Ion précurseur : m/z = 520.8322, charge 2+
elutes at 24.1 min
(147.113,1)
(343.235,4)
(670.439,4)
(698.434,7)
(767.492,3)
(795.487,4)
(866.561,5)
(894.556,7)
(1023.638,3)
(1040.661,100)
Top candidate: RVKTNVPVK
Confidence: 90%
Also possible: n/a
PTMs: none
Chemical formula: C46H85N15O12
Mass error: -0.4 ppm
Bond coverage: 3 of 8
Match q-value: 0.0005
From protein: RNA-binding protein Raly (RALY, Q9UKM9)
Residues: 157-165
Species: Homo sapiens
Observed mass: 1039.650 Da
Order taken from the database: R1-V6
Explained peaks:
| m/z | ion |
|---|---|
| 147.11 | y(1)+ |
| 343.24 | y(3)+ |
| 670.44 | a(6)+ |
| 698.43 | b(6)+ |
| 767.49 | a(7)+ |
| 795.49 | b(7)+ |
| 866.56 | a(8)+ |
| 894.56 | b(8)+ |
| 1040.66 | precursor+ |

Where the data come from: Source species: Homo sapiens. Experimental condition: strain: ECN90 beta-cell line; material: pancreatic beta cells; treatment: interferon-alpha; fraction: odd HPLC fractions pool. Data were acquired on peptides that had not been treated with a protease. Instrument: Q Exactive HF.